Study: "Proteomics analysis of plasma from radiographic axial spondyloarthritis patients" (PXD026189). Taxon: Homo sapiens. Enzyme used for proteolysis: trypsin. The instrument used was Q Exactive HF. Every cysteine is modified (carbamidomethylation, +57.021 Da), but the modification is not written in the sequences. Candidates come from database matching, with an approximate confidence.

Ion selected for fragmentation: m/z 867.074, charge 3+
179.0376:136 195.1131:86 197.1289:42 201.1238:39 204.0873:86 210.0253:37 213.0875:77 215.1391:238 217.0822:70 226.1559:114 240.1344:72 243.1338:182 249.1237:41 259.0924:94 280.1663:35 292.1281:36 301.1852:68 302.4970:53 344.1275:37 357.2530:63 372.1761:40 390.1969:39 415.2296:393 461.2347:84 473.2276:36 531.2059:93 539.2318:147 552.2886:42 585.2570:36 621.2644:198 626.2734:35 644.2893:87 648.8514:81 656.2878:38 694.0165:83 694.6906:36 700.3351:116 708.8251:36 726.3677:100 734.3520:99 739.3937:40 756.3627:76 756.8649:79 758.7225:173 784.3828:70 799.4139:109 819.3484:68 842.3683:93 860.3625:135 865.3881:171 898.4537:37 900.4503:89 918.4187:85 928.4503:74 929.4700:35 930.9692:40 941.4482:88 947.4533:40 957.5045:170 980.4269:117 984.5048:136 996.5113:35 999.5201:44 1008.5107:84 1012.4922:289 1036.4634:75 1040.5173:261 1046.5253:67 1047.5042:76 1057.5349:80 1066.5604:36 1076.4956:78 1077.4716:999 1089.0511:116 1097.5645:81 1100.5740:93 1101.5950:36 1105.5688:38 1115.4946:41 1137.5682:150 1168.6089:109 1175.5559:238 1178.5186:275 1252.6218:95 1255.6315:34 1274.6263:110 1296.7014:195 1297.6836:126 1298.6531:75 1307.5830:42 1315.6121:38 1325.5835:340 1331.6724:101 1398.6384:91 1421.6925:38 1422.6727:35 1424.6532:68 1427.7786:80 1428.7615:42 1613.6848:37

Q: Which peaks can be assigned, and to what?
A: 201.1238 is a2, 344.1275 is internal PN[+0.9840]M, 390.1969 is y4, 461.2347 is y5, 539.2318 is y10++, 621.2644 is y6, 734.3520 is y7, 865.3881 is y8, 941.4482 is b9, 984.5048 is a10, 1012.4922 is b10, 1077.4716 is y10, 1175.5559 is b11, 1178.5186 is y11, 1274.6263 is b12, 1307.5830 is y12-H2O, 1325.5835 is y12, 1421.6925 is b13, 1424.6532 is y13

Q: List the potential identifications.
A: VEKPTADAEAYVFTPN[+0.9840]MICAGGEK [0.99]

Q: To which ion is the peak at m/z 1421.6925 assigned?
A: The ion at m/z 1421.6925 is b13, corresponding to the first 13 residues (VEKPTADAEAYVF), charge 1+.

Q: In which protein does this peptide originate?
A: Complement C1s subcomponent (C1S, P09871), residues 600 to 623.